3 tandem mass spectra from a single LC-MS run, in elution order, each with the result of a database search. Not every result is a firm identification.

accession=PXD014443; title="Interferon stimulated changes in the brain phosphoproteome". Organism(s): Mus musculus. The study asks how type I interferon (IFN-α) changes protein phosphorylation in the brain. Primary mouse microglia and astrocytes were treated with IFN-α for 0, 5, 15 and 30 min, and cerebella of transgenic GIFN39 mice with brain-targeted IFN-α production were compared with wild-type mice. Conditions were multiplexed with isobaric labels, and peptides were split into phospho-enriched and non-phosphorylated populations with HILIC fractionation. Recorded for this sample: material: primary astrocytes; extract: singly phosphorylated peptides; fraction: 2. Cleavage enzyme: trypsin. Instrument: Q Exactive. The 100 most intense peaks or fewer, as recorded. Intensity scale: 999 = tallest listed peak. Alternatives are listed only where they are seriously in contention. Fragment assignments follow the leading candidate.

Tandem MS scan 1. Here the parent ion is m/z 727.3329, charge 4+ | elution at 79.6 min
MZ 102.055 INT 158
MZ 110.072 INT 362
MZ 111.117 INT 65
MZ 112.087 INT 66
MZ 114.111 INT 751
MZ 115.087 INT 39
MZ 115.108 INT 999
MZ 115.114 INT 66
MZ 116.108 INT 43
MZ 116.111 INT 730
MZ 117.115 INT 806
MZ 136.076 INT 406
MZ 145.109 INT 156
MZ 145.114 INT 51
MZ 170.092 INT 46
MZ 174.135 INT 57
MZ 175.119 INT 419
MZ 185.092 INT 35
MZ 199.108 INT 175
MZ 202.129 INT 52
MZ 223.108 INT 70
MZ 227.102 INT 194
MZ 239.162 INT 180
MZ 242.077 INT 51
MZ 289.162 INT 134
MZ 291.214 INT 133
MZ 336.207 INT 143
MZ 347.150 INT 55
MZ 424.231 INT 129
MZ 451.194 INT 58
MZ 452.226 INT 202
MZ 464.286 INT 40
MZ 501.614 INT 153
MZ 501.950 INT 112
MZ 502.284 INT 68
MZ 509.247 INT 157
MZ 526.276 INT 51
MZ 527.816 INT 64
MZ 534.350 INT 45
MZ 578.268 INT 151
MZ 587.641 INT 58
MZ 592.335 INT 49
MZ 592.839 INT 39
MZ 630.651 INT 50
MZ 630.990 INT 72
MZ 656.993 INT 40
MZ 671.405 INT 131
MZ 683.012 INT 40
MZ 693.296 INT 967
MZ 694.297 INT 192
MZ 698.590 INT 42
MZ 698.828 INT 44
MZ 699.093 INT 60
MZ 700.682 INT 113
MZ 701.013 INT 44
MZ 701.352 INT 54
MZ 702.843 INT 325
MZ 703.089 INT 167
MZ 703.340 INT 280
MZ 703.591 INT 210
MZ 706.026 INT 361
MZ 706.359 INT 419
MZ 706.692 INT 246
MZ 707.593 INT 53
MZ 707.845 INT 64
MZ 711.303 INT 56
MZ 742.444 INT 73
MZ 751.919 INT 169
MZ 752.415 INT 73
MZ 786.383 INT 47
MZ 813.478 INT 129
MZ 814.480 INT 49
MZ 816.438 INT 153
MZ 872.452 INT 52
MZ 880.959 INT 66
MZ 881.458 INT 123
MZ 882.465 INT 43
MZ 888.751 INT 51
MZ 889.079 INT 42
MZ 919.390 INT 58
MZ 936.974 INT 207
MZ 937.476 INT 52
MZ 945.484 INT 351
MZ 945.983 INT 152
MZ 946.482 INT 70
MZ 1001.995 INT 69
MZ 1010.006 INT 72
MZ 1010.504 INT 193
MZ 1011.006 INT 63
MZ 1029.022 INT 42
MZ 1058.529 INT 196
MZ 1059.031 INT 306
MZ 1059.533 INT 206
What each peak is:
y1 175.119
y3 534.350
y4 671.405
y4(2+) 336.207
y5 742.444
y6 813.478
y8(2+) 527.816
b1 202.129
b2 289.162
b3 452.226
b4 509.247
b5-H3PO4 578.268
b6-H3PO4 693.296
b8-H3PO4 919.390
a1 174.135
a3 424.231
immonium E 102.055
immonium H 110.072
immonium R-NH3 112.087
immonium Y 136.076
tag ion 145.109
reporter ion 114.111
reporter ion 115.108
reporter ion 115.114
reporter ion 116.108
reporter ion 116.111
reporter ion 117.115
b6-H3PO4+i 694.297
y6+i 814.480
Peptide: (+144.10)-GSYGS(+79.97)DPEEEEYRQQLAAHSK(+144.10)R isolated at M+1
Assignment confidence: moderate
Other contenders: (+144.10)-GSYGSDPEEEEY(+79.97)RQ(+0.98)QLAAHSK(+144.10)R - very weak; (+144.10)-GSYGSDPEEEEY(+79.97)RQQLAAHSK(+144.10)R isolated at M+1 - very weak

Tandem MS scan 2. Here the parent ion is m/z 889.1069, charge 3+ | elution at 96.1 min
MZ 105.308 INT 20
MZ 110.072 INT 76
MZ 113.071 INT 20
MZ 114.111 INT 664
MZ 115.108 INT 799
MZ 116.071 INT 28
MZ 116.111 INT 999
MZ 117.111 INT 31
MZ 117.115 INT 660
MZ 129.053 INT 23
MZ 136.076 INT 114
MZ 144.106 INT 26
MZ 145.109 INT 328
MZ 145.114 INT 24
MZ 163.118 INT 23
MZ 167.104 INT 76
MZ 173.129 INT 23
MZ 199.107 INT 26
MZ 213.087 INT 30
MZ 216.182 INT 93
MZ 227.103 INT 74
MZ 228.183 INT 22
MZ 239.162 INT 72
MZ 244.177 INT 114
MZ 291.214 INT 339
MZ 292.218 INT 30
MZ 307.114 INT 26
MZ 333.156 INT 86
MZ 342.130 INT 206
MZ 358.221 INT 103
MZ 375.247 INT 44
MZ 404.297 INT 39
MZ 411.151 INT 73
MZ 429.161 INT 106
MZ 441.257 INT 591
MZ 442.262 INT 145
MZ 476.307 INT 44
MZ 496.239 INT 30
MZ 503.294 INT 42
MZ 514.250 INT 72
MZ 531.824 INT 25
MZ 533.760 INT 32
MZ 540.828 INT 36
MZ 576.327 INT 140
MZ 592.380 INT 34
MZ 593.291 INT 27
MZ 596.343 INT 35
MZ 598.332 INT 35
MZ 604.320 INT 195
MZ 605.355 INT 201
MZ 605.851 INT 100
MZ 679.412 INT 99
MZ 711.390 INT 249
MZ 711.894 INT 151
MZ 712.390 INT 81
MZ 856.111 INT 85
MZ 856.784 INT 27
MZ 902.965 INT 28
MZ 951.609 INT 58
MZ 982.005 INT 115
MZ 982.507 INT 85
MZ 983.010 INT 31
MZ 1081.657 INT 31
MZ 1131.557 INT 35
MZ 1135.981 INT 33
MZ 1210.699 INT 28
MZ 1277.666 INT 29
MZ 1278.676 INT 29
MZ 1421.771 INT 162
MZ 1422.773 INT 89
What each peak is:
y1 291.214
y2 404.297
y4 592.380
y5 679.412
y6 951.609
y6(2+) 476.307
y7(2+) 540.828
y8(2+) 605.355
y10 1421.771
y10(2+) 711.390
y15(2+) 982.005
b1 244.177
b2 358.221
y7-H2O(2+) 531.824
y8-H2O(2+) 596.343
b3-H3PO4 441.257
b4-H3PO4 604.320
a1 216.182
parent-H3PO4(3+) 856.111
internal PE-CO 199.107
internal PD 213.087
internal PE 227.103
internal PED 342.130
internal PEDS 429.161
immonium Y 136.076
tag ion 145.109
reporter ion 114.111
reporter ion 115.108
reporter ion 116.111
reporter ion 117.111
reporter ion 117.115
y1+i 292.218
b3-H3PO4+i 442.262
y8(2+)+i 605.851
y10(2+)+i 711.894
y10(2+)+2i 712.390
y15(2+)+i 982.507
y15(2+)+2i 983.010
y10+i 1422.773
Peptide: (+144.10)-VNT(+79.97)YPEDSLPDEEK(+144.10)SSTIK(+144.10) isolated at M+1
Assignment confidence: very strong
Other contenders: none
Modified residues: an iTRAQ 4-plex tag on the N-terminus, phosphorylation on T3, an iTRAQ 4-plex tag on K14 and an iTRAQ 4-plex tag on K19
Elemental formula: C104[13C]9H183N25[15N]3O43P
Calculated mass: 2663.2944 Da
Stretches of unproven order: T3-Y4, P5-L9, P10-D11, S16-T17

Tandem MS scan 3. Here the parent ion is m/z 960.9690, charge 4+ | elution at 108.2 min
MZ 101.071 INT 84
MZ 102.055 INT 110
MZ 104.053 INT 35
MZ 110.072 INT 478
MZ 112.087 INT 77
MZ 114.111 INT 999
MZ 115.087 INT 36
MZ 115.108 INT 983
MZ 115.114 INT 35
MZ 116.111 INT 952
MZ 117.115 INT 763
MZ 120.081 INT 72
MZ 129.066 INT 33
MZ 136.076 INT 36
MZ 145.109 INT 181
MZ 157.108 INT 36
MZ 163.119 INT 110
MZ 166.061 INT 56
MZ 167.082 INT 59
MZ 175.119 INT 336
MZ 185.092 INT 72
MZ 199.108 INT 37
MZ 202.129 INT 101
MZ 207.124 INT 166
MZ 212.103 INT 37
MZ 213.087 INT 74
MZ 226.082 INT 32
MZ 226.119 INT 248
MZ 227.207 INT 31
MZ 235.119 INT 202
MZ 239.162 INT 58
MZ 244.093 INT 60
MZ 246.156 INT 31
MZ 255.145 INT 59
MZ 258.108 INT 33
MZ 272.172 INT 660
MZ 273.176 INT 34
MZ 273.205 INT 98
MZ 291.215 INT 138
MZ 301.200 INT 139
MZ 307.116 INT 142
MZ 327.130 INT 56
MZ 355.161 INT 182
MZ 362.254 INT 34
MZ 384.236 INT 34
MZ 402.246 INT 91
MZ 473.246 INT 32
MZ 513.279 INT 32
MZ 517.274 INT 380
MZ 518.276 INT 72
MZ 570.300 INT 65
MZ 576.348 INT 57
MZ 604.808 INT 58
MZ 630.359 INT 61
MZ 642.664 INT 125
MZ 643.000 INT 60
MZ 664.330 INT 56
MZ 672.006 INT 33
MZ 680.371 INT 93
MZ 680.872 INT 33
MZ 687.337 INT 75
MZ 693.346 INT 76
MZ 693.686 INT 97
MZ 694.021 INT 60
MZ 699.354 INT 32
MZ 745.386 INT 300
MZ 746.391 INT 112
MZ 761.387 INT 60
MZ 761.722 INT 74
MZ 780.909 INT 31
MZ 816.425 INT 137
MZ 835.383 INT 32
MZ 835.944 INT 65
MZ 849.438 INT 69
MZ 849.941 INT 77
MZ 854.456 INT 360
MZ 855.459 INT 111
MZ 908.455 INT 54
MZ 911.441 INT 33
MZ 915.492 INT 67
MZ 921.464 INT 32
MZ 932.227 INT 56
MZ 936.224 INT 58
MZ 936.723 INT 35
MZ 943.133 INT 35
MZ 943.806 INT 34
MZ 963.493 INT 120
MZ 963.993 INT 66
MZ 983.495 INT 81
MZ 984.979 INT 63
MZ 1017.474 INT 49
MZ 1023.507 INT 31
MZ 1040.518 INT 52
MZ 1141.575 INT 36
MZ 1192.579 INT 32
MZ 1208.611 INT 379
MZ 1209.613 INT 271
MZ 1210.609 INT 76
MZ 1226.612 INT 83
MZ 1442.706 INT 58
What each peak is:
y1 175.119
y2 272.172
b1 202.129
b2 301.200
b3 402.246
b4 517.274
b5 630.359
b6 745.386
b7 816.425
b8 915.492
b11(2+) 680.371
b14(2+) 780.909
b15(2+) 849.438
b17(2+) 963.493
b17(3+) 642.664
y1-H2O 157.108
y2-NH3 255.145
y5-H3PO4 513.279
y8-H3PO4 854.456
y9-H3PO4 983.495
y11-H3PO4 1208.611
y11-H3PO4(2+) 604.808
b3-H2O 384.236
b21-H2O(2+) 1141.575
a2 273.205
parent-H3PO4(4+) 936.224
internal SP-H2O 167.082
internal SP 185.092
internal PH-CO 207.124
internal PQ 226.119
internal PH 235.119
internal QE 258.108
internal PQE 355.161
immonium Q 101.071
immonium E 102.055
immonium M 104.053
immonium H 110.072
immonium R-NH3 112.087
tag ion 145.109
reporter ion 114.111
reporter ion 115.108
reporter ion 115.114
reporter ion 116.111
reporter ion 117.115
y2+i 273.176
b4+i 518.276
b17(3+)+i 643.000
b11(2+)+i 680.872
b6+i 746.391
b15(2+)+i 849.941
y8-H3PO4+i 855.459
b17(2+)+i 963.993
y11-H3PO4+i 1209.613
y11-H3PO4+2i 1210.609
Peptide: (+144.10)-GVTDLDAVGK(+144.10)DGGSHIDSTVSPHPQEPMLTAS(+79.97)PR isolated at M+1
Assignment confidence: strong
Other contenders: (+144.10)-GVTDLDAVGK(+144.10)DGGSHIDSTVSPHPQEPMLT(+79.97)ASPR isolated at M+1 - very weak
Modified residues: an iTRAQ 4-plex tag on the N-terminus, an iTRAQ 4-plex tag on K10 and phosphorylation on S32
Elemental formula: C154[13C]6H260N45[15N]2O58PS
Calculated mass: 3838.8441 Da
Stretches of unproven order: G9-D11, G12-S14, I16-D17, S18-S32